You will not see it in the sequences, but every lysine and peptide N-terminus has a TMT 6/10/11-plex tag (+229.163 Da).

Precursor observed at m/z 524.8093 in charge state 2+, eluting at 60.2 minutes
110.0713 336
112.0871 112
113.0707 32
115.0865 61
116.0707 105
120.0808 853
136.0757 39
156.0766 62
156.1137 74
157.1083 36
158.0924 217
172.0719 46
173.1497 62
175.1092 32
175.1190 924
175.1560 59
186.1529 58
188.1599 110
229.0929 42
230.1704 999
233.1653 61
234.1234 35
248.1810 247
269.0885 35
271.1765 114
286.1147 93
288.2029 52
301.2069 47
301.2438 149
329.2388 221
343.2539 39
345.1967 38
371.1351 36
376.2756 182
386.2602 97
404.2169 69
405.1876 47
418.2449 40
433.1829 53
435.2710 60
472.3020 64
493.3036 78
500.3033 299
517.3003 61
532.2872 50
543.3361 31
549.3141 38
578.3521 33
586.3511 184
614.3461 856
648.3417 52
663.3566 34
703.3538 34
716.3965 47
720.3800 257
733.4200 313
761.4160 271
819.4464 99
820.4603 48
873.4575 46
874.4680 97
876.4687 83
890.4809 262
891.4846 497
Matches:
#1 VGNNFLR: 0.99
Calculated mass: 1047.6028 Da | Precursor mass error: +1.2 ppm | Intensity explained: 66% | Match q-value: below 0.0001 | Order not shown by the fragments: none
Ion assignments: immonium R-NH3 at 112.0871; immonium F at 120.0808; y1-H2O at 157.1083; y1-NH3 at 158.0924; GN internal at 172.0719; y1 at 175.1190; NN internal at 229.0929; tag ion at 230.1704; y2-NH3 at 271.1765; GNN internal at 286.1147; y2 at 288.2029; a1 at 301.2438; b1 at 329.2388; b2 at 386.2602; y3-NH3 at 418.2449; GNNF internal at 433.1829; y3 at 435.2710; b3 at 500.3033; y4-NH3 at 532.2872; y4 at 549.3141; a4 at 586.3511; b4 at 614.3461; y5 at 663.3566; y6-NH3 at 703.3538; y6 at 720.3800; a5 at 733.4200; b5 at 761.4160

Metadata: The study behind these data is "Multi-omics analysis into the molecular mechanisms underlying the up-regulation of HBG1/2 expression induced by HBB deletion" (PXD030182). The sample material stems from Homo sapiens. Sample conditions: strain: HUDEP2; material: cells; mixed conditions: wild type and HBB knockout. The proteins underwent trypsin digestion. Fragmentation: HCD; instrument: LTQ Orbitrap.